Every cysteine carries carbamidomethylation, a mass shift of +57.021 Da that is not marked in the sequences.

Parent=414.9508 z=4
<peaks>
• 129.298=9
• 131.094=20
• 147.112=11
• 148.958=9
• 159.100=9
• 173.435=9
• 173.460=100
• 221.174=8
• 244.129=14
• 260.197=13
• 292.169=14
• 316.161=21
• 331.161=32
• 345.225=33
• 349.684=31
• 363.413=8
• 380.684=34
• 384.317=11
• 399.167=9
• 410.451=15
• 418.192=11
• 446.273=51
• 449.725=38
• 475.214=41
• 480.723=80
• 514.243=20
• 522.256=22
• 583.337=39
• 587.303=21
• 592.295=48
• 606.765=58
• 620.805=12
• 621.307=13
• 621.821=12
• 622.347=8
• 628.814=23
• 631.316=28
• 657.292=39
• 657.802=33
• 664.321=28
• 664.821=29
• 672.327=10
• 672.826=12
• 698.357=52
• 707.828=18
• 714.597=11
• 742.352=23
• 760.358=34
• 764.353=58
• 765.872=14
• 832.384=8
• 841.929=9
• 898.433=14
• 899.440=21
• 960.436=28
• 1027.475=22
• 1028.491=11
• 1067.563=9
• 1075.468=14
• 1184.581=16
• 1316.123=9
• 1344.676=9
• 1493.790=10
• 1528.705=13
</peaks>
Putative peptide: EPSSGREAEDHTTIK
Confidence in the match: 99%
Competing matches: n/a
Precursor mass error: -0.6 ppm | Share of listed intensity explained: 69% | Backbone bonds with an ion: 11 of 14 | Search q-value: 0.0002 | Species: Mus musculus | Order taken from the database: E1-P2, A8-E9, T13-I14
Explained peaks:
| m/z | ion |
|---|---|
| 131.094 | z1 |
| 147.112 | y1 |
| 244.129 | c2 |
| 260.197 | y2 |
| 292.169 | z5 2+ |
| 316.161 | c6 2+ |
| 331.161 | c3 |
| 345.225 | z3 |
| 349.684 | z6 2+ |
| 380.684 | c7 2+ |
| 418.192 | c4 |
| 446.273 | z4 |
| 449.725 | z8 2+ |
| 475.214 | c5 |
| 480.723 | c9 2+ |
| 514.243 | z9 2+ |
| 583.337 | z5 |
| 592.295 | z10 2+ |
| 606.765 | c11 2+ |
| 620.805 | z11 2+ |
| 621.307 | z11 2+ 13C |
| 631.316 | c6 |
| 657.292 | c12 2+ |
| 664.321 | z12 2+ |
| 664.821 | z12 2+ 13C |
| 698.357 | z6 |
| 707.828 | z13 2+ |
| 760.358 | c7 |
| 764.353 | c14 2+ |
| 898.433 | z8 |
| 899.440 | z8+H |
| 960.436 | c9 |
| 1027.475 | z9 |
| 1028.491 | z9+H |
| 1075.468 | c10 |

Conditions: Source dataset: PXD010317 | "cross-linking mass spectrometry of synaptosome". Source species: Mus musculus. Sample details: run type: fraction series; strain: C57BL/6; material: hippocampus; extract: synaptosome fraction; treatment: DSSO cross-linking; fraction: SCX fraction 18. Digestion was done with trypsin. Spectra were acquired by ETD fragmentation; the instrument was LTQ Orbitrap Elite.